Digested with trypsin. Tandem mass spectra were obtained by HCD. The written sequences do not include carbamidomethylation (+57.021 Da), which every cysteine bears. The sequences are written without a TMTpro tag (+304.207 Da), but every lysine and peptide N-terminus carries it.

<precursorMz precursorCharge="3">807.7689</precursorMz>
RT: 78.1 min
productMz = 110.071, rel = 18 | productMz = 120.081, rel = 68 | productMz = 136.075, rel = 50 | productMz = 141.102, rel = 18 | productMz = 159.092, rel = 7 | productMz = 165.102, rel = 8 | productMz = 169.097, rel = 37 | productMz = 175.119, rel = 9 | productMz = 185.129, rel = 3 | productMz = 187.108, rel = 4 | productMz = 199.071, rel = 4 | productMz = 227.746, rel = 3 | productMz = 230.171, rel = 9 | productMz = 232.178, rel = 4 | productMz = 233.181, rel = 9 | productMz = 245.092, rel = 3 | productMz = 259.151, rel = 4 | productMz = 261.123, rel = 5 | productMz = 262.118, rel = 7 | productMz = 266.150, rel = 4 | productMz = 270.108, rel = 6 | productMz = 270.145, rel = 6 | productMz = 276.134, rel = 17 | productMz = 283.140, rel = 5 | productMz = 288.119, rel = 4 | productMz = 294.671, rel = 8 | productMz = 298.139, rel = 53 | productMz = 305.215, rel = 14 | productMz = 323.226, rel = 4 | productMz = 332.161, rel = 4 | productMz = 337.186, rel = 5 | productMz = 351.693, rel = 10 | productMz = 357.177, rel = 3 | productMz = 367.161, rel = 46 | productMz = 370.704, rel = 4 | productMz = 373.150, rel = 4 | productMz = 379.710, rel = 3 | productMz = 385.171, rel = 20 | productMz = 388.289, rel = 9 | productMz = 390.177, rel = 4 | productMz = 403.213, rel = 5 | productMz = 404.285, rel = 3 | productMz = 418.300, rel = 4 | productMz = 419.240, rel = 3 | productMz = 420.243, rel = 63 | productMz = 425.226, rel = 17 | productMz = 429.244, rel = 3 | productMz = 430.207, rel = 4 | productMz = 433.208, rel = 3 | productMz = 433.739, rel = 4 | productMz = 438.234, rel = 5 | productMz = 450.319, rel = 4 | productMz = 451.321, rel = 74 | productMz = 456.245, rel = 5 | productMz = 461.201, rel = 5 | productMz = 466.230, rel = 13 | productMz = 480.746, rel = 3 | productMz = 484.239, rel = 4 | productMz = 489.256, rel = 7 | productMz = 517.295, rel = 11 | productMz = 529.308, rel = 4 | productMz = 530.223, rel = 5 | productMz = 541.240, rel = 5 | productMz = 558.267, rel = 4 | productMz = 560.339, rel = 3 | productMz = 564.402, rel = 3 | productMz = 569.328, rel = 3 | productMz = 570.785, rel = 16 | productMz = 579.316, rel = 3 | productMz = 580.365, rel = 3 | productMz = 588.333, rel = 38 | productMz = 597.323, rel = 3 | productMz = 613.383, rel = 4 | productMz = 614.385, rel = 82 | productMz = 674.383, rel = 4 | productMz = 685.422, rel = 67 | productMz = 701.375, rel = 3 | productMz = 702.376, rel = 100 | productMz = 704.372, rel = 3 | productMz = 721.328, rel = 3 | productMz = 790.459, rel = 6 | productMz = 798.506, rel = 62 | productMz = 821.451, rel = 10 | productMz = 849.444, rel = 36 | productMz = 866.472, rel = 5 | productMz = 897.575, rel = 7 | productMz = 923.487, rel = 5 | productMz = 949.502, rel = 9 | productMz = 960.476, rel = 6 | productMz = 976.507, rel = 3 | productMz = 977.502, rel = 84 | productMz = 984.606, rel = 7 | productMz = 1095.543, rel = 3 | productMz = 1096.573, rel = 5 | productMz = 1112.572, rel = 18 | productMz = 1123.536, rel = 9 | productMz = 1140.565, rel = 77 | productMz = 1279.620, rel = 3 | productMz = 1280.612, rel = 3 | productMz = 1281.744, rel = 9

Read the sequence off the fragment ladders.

The neutral mass of the precursor (m/z 807.7689, 3+) is 2420.285 Da.

y ions: C-terminus first, starting mass water plus a proton (19.018):
y1 451.321: +432.303 = K(+304.21)
y2 614.385: +163.064 = Y
y3 685.422: +71.037 = A
y4 798.506: +113.084 = L/I
y5 897.575: +99.069 = V
y6 984.606: +87.031 = S
y ion 1281.744: +297.138 = an unread stretch
Intact peptide (MH+) less the final y ion: 1139.55 = an unread stretch

b ions: N-terminus first, starting mass one proton (1.007):
b1 420.243: +419.236 = D with the terminal +304.21
b2 517.295: +97.052 = P
b3 588.333: +71.038 = A
b4 702.376: +114.043 = N
b5 849.444: +147.068 = F
b6 977.502: +128.058 = Q
b7 1140.565: +163.063 = Y

So far the sequence reads DPANFQY[297.138]SVLAYK, with masses in place of the unread parts. L stands for leucine or isoleucine, which have the same mass.

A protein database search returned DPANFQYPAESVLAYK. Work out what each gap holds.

Gap 297.138 -> PAE (297.132)
Its calculated mass is 2420.287 Da, and the precursor gives 2420.285.

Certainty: 0.99
Peak annotations: y1 = 451.321, y2 = 614.385, y3 = 685.422, y4 = 798.506, y5 = 897.575, y6 = 984.606, y9 = 1281.744, b1 = 420.243, b2 = 517.295, b3 = 588.333, b4 = 702.376, b5 = 849.444, b6 = 977.502, b7 = 1140.565, b6-NH3 = 960.476, b7-NH3 = 1123.536, a3 = 560.339, a4 = 674.383, a5 = 821.451, a6 = 949.502, a7 = 1112.572, internal PA-CO = 141.102, internal PA = 169.097, internal LA = 185.129, internal SV = 187.108, internal YP = 261.123, internal NF = 262.118, internal AES-H2O = 270.108, internal FQ = 276.134, internal PAN = 283.140, internal AES = 288.119, internal PAE = 298.139, internal YPA = 332.161, internal PAES = 385.171, internal NFQ = 390.177, internal PANF = 430.207, internal YPAE = 461.201, internal PAESV = 484.239, internal PANFQ = 558.267, internal PAESVL = 597.323, internal PANFQY = 721.328, imm. F = 120.081, imm. Y = 136.075, whole tag = 305.215